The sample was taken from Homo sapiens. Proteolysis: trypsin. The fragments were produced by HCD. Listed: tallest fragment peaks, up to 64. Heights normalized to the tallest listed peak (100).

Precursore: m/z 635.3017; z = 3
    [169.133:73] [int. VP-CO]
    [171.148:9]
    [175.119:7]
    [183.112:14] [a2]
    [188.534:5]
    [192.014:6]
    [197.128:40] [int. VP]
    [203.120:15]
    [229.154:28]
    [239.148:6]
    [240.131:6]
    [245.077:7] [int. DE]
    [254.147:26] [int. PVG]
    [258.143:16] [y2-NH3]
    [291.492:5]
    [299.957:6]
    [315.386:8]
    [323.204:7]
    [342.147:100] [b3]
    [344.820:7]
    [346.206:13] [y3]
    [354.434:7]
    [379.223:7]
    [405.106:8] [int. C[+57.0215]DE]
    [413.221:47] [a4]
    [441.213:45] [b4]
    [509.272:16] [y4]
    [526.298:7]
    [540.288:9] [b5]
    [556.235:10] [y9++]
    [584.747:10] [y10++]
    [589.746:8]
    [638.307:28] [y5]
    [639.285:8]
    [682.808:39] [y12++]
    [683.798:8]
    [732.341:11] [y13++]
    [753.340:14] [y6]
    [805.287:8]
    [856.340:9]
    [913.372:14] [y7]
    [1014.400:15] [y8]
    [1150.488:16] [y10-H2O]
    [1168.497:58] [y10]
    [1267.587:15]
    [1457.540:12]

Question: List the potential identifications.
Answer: [-17.0265]-QVMVVPVGPTC[+57.0215]DEYAQK (0.99)

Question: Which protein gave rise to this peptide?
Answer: Threonine--tRNA ligase 1, cytoplasmic (TARS1, P26639), residues 620 to 636.

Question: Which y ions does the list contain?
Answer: y3, y4, y5, y6, y7, y8, y9, y10, y12 and y13.

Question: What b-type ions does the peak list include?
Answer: b3, b4 and b5.

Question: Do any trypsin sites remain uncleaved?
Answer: No missed sites.